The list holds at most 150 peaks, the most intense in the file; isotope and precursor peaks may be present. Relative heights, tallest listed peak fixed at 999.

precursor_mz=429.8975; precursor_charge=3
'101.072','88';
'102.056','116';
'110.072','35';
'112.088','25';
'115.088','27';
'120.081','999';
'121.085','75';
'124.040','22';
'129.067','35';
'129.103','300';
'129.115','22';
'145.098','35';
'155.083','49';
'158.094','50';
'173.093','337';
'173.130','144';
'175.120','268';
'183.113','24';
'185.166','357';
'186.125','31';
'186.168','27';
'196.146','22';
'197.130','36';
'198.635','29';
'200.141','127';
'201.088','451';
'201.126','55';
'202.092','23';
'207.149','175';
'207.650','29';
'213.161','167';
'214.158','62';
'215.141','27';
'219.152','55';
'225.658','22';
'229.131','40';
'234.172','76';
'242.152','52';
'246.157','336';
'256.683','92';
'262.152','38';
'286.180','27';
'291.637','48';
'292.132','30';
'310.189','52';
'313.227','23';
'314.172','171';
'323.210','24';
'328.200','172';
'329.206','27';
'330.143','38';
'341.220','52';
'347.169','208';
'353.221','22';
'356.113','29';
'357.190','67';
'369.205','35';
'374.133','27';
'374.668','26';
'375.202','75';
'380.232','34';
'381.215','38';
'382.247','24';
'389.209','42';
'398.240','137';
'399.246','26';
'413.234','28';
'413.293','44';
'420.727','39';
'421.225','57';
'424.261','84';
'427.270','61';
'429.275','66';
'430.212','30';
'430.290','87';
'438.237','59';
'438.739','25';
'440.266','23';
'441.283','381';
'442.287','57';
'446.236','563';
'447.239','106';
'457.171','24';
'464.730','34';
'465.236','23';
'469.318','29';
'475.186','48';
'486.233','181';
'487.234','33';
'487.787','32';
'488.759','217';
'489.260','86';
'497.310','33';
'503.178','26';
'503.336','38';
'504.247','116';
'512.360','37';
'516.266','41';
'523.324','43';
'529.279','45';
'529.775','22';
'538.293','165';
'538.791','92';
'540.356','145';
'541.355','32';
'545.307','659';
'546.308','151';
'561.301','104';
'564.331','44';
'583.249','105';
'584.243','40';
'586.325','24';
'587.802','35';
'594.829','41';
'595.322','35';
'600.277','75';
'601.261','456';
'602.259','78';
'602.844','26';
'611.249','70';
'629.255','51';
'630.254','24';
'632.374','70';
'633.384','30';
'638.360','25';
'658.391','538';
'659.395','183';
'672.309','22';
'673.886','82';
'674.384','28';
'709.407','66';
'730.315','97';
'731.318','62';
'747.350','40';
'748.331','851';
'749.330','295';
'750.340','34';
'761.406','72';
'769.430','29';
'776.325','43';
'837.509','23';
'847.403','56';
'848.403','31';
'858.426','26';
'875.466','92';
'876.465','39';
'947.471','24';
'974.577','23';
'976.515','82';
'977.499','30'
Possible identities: {"AKQIVFN[Ammonia-loss]EEAR": "75%"}
Observed mass: 1286.671 Da
Peak assignments:
101.072 imm(Q)
102.056 imm(E)
112.088 imm(R-17)
120.081 imm(F)
121.085 imm(F)+i
129.115 imm(R)
158.094 y1-17
175.120 y1
183.113 b2-17
200.141 b2
229.131 y2-17
246.157 y2
292.132 y5-18^2
310.189 b3-18
328.200 b3
329.206 b3+i
341.220 internal QIV
356.113 internal N[Ammonia-loss]EE
357.190 y3-18
374.668 y6^2
375.202 y3
413.293 a4
424.261 b4-17
441.283 b4
442.287 b4+i
469.318 internal KQIV
486.233 y4-18
487.234 y4-18+i
503.178 internal FN[Ammonia-loss]EE
504.247 y4
512.360 a5
523.324 b5-17
540.356 b5
541.355 b5+i
583.249 y5-18
584.243 y5-17
601.261 y5
602.259 y5+i
730.315 y6-18
731.318 y6-18+i
748.331 y6
749.330 y6+i
750.340 y6+2i
847.403 y7
848.403 y7+i

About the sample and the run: Species sampled: Acididesulfobacillus acetoxydans. Sample conditions: strain: DSM 29876; material: cells; medium: anoxic basal medium with glycerol and yeast extract; time: mid-exponential phase; treatment: sulfate as electron acceptor (20 mM sulfate). Proteolytic enzyme: trypsin. For these measurements the instrument was Orbitrap Exploris 480 and fragmentation was done by HCD.